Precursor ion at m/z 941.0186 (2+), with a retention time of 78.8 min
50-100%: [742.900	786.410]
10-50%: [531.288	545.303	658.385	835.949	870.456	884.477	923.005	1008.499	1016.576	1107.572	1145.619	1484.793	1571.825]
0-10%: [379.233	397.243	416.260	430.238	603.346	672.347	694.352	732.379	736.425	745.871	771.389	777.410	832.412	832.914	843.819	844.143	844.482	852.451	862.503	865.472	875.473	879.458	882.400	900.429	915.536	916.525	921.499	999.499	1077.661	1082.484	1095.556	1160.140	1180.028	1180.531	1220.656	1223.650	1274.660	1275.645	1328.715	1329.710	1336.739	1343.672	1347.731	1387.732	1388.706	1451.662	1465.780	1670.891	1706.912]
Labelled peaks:
y3 +QLR 416.260
y4 +E 545.303
y5 +L 658.385
y7 +EK 915.536
y8 +T 1016.576
y9 +E 1145.619
y10 +E 1274.660
y11 +L 1387.732
y12 +P 1484.793
y12 2+ 742.900
y13 +S 1571.825
y13 2+ 786.410
y14 +V 1670.891
y14 2+ 835.949
y15 2+ +P 884.477
b4 397.243
b7 +PLE 736.425
b8 +E 865.472
b10 +TE 1095.556
b11 +K 1223.650
b12 +L 1336.739
b13 +E 1465.780
b15 +QL 1706.912
y13-H2O 2+ 777.410
y15-H2O 2+ 875.473
b4-H2O 379.233
Leading candidate: LPVSPLEETEKLEQLR
Reliability: 0.99
PTMs: none | Molecular formula: C83H141N21O28 | Matched intensity: 66% | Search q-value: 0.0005 | Observed mass: 1880.023 Da

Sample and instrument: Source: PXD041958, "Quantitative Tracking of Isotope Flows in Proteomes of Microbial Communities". Conditions of this sample: organism: acid mine drainage microbial community; material: biofilm; time: time point 0; setting: laboratory bioreactor, 40 °C, aerobic. The digest was prepared with trypsin. Note that the data were acquired on LTQ Orbitrap Velos with CID fragmentation.